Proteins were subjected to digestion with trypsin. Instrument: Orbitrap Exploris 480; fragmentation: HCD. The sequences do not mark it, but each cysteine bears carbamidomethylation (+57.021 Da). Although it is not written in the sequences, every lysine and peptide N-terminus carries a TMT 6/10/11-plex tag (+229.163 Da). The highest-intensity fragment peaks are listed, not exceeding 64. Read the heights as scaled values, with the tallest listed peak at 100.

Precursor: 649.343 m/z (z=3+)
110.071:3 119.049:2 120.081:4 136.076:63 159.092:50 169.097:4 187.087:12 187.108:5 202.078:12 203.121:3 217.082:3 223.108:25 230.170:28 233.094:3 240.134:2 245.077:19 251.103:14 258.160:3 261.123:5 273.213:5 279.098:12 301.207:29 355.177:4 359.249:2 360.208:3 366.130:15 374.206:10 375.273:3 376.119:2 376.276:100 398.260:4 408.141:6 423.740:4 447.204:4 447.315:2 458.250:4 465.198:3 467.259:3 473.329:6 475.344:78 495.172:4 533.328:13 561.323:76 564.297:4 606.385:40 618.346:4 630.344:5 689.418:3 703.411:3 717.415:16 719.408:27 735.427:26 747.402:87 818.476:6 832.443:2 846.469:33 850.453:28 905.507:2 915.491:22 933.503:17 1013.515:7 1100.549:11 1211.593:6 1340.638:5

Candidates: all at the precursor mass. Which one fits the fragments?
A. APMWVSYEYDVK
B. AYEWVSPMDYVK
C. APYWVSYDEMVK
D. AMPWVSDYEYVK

C fits best.

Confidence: firm, 99%
Identified fragments: 136.076 immonium Y, 159.092 immonium W, 169.097 int VS-H2O, 187.108 int VS, 217.082 int DE-CO, 223.108 int SY-CO, 230.170 whole tag, 233.094 int SY-H2O, 245.077 int DE, 251.103 int SY, 261.123 int PY, 273.213 a1+, 279.098 int YD, 301.207 b1+, 359.249 y1-NH3+, 366.130 int SYD, 376.119 int DEM, 376.276 y1+, 398.260 b2+, 408.141 int YDE, 447.204 int PYW, 465.198 int VSYD, 475.344 y2+, 495.172 int SYDE, 533.328 a3+, 561.323 b3+, 606.385 y3+, 717.415 y4-H2O+, 719.408 a4+, 735.427 y4+, 747.402 b4+, 818.476 a5+, 832.443 y5-H2O+, 846.469 b5+, 850.453 y5+, 905.507 a6+, 915.491 b6-H2O+, 933.503 b6+, 1013.515 y6+, 1100.549 y7+, 1211.593 b8+, 1340.638 b9+